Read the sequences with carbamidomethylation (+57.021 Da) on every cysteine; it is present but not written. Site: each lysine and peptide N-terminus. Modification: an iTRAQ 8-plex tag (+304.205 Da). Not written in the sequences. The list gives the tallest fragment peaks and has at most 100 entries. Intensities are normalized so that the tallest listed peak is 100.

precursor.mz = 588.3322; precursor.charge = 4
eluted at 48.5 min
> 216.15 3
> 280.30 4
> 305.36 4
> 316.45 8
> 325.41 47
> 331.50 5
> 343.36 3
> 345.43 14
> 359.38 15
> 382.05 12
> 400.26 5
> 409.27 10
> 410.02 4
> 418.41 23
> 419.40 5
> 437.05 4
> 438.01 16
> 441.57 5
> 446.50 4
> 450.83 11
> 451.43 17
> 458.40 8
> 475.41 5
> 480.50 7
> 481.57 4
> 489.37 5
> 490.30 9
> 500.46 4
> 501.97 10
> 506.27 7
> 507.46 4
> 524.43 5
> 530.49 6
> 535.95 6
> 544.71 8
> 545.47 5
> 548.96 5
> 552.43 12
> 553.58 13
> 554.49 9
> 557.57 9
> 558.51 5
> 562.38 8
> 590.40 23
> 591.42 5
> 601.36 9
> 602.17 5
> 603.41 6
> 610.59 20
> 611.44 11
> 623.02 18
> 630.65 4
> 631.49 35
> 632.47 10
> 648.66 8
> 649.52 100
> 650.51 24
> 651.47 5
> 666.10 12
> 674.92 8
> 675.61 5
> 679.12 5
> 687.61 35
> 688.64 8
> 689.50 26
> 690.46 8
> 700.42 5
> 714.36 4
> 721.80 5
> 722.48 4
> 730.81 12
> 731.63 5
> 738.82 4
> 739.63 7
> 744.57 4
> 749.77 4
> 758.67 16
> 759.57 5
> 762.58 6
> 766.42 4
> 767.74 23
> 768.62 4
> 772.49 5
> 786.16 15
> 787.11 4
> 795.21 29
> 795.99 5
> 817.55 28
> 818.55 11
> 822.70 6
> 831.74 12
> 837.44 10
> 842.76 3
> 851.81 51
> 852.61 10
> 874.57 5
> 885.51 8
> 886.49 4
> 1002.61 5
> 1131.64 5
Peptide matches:
1. IGDVQGQELESQLPTK	0.99
Modifications: only the fixed ones | Formula: C88[13C]14H172N26[15N]2O34 | Intensity explained: 65% | Cleavages seen: 14 of 15 | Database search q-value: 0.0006 | Neutral mass: 2349.300 Da | Order not fixed by the main ion series: S11-Q12
Peak annotations:
451.43 → y1+
552.43 → y2+
649.52 → y3+
325.41 → y3++
762.58 → y4+
382.05 → y4++
610.59 → y8++
674.92 → y9++
767.74 → y11++
831.74 → y12++
418.41 → b1+
475.41 → b2+
590.40 → b3+
689.50 → b4+
345.43 → b4++
817.55 → b5+
874.57 → b6+
438.01 → b6++
1002.61 → b7+
501.97 → b7++
1131.64 → b8+
623.02 → b9++
687.61 → b10++
795.21 → b12++
851.81 → b13++
631.49 → y3-H2O+
744.57 → y4-H2O+
666.10 → y9-H2O++
758.67 → y11-H2O++
557.57 → b8-H2O++
786.16 → b12-H2O++
562.38 → a3+
419.40 → b1+ 13C
591.42 → b3+ 13C
650.51 → y3+ 13C
690.46 → b4+ 13C
818.55 → b5+ 13C

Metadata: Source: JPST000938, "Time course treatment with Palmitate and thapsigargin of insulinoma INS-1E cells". The sample was taken from Rattus rattus. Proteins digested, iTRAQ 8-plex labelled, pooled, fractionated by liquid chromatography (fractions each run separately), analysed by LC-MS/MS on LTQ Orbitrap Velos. Conditions of this sample: material: INS-1E insulinoma cells; strain: INS-1E. The protease used was trypsin. Fragment spectra were generated by CID and measured on LTQ Orbitrap Velos. The fragment scans are low resolution (about ±0.5 m/z).